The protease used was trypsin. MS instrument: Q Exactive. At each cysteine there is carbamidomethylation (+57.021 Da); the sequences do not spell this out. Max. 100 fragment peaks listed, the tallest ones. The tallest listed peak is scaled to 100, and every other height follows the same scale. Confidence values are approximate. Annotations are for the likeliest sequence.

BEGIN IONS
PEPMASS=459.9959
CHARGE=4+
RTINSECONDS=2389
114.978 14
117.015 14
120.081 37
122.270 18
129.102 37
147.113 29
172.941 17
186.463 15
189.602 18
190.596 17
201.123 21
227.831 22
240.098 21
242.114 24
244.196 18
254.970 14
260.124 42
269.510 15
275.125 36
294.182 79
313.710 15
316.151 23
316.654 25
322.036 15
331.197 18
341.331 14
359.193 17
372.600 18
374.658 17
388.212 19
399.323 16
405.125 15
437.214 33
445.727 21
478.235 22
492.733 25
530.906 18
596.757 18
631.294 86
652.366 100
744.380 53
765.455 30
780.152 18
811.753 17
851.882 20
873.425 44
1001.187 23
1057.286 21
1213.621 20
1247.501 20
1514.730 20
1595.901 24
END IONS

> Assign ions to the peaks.
* 147.113 = y_1 +K
* 294.182 = y_2 +F
* 652.366 = y_6
* 765.455 = y_7 +L
* 275.125 = b_2 +HH
* 388.212 = b_3 +L
* 631.294 = b_5 +QD
* 316.151 = b_5++
* 744.380 = b_6 +L
* 873.425 = b_7 +E
* 437.214 = b_7++
* 129.102 = y_1-H2O
* 492.733 = b_8-NH3++
* 201.123 = int LS
* 242.114 = int STA-H2O
* 260.124 = int STA
* 359.193 = int STAV
* 120.081 = immonium F

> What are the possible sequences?
HHLQDLEQALSTAVFK
P(correct): 0.99
Next best: none in contention

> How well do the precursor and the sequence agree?
The m/z calculates to 459.9955, so the error is +0.8 ppm.

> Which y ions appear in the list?
y1, y2, y6 and y7.

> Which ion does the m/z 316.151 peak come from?
The identity of the m/z 316.151 peak is b_5++: the first 5 residues (HHLQD), charge 2+.

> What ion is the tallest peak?
It is y_6 at m/z 652.366: the last 6 residues (STAVFK), charge 1+.